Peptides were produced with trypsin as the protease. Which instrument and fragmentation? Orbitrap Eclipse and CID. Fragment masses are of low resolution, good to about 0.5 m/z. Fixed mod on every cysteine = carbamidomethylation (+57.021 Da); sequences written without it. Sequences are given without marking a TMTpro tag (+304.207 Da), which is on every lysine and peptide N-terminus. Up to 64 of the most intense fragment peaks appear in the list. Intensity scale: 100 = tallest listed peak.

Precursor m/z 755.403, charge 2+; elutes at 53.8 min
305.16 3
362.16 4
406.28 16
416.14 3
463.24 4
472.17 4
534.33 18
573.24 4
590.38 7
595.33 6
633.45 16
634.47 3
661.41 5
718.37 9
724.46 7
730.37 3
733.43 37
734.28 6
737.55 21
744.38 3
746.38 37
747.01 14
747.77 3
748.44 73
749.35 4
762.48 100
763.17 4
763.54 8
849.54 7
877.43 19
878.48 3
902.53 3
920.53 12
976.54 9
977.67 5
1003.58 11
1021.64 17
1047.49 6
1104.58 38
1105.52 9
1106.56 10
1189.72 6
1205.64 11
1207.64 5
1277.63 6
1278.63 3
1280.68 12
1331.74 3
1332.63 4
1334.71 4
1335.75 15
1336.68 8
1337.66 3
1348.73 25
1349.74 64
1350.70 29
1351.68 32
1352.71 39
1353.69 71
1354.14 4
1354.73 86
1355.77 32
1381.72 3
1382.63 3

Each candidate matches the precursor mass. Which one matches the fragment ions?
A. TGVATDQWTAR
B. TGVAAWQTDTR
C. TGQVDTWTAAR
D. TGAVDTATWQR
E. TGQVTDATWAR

D, TGAVDTATWQR. Tally of matched b and y ions: 11 for A, 7 for B, 5 for C, 17 for D and 6 for E.

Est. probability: 99%
Peak annotations: y4 590.38 | y5 661.41 | y6 762.48 | y7 877.43 | y8 976.54 | y9 1047.49 | y10 1104.58 | b1 406.28 | b2 463.24 | b3 534.33 | b4 633.45 | b5 748.44 | b6 849.54 | b7 920.53 | b8 1021.64 | b9 1207.64 | b10 1335.75 | y3-NH3 472.17 | y4-NH3 573.24 | y6-H2O 744.38 | b5-H2O 730.37 | b7-H2O 902.53 | b8-H2O 1003.58 | b9-H2O 1189.72 | parent-H2O(2+) 746.38 | b4 isotope 634.47 | b5 isotope 749.35 | y7 isotope 878.48 | y8 isotope 977.67 | y10 isotope 1105.52 | b10 isotope 1336.68